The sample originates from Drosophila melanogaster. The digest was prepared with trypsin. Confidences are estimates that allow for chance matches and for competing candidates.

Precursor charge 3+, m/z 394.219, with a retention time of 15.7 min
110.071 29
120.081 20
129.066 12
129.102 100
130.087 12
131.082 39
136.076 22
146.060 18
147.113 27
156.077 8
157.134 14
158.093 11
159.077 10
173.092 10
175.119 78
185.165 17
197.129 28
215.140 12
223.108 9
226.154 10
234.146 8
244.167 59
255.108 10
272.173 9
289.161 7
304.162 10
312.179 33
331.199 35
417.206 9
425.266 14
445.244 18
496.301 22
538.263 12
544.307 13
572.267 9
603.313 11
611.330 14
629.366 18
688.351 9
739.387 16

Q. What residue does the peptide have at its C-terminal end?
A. R, arginine.

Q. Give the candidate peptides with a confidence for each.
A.
1. LKAEQDAIHR, probability 0.98

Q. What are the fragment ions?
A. {"175.119": "y1", "312.179": "y2", "425.266": "y3", "496.301": "y4", "611.330": "y5", "739.387": "y6", "158.093": "y1-17", "110.071": "immonium H"}